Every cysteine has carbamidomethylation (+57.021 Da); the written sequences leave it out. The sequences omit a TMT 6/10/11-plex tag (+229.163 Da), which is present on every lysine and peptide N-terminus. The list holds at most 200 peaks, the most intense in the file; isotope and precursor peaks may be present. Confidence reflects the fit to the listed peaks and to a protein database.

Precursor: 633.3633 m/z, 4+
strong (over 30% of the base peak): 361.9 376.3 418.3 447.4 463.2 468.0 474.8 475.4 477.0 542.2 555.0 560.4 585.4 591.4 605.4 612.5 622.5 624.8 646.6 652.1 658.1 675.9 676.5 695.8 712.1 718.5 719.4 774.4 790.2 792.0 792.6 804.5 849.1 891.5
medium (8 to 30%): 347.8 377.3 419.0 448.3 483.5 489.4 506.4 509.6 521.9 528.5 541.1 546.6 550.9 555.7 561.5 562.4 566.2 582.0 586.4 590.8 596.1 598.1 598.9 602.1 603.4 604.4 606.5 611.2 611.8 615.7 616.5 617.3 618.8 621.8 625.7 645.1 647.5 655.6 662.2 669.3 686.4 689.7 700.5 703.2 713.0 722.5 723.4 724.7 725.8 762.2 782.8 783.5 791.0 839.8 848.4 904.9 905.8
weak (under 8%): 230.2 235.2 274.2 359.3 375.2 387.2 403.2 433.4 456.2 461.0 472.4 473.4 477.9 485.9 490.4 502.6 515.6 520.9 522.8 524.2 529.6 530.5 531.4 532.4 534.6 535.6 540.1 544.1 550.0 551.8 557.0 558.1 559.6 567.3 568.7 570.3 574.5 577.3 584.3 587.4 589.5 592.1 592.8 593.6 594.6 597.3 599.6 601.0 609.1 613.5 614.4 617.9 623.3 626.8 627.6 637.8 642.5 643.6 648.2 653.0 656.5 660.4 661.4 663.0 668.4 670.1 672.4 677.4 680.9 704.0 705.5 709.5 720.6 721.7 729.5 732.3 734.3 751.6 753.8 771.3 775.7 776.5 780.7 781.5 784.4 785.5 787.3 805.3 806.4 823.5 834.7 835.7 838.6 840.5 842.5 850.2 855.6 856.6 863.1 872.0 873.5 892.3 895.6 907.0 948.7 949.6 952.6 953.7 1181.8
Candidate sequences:
1. EIIHLLCIEPMPHSAIAK (99%)
PTMs: only the fixed ones
Formula: C109[13C]8H194N26[15N]2O29S2
Theoretical neutral mass: 2529.4217 Da
Precursor mass error: +0.9 ppm
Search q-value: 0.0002
Protein match: E3 ubiquitin-protein ligase UBR1 (UBR1, Q8IWV7)
Residues: 771-788
Protein's organism: Homo sapiens
Labelled peaks: 361.9: b_4^2; 376.3: y_1; 377.3: y_1 13C; 418.3: b_5^2; 447.4: y_2; 448.3: y_2 13C; 472.4: b_2; 474.8: b_6^2; 477.0: y_7^2; 528.5: y_12^3; 555.0: b_7^2; 560.4: y_3; 585.4: b_3; 586.4: b_3 13C; 590.8: y_9^2; 655.6: y_10^2; 675.9: b_9^2; 700.5: y_5-H2O; 712.1: y_11^2; 718.5: y_5; 722.5: b_4; 724.7: b_10^2; 790.2: b_11^2; 792.0: y_12^2; 848.4: y_13^2; 904.9: y_14^2; 948.7: b_6; 952.6: y_7; 953.7: y_7 13C

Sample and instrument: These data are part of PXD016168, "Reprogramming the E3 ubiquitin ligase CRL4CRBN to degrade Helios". Sample origin: Homo sapiens. Sample details: run type: fraction series; strain: Jurkat; material: cells; health: T-cell acute lymphoblastic leukemia cell line; time: 4 hours; tmt channels: vehicle (DMSO) x3, ALV1 1 µM, ALV2 1 µM; fraction: 24. Proteins were digested with trypsin. Run on Orbitrap Fusion Lumos, fragmented with CID. MS2 resolution: low (0.5 m/z tolerance).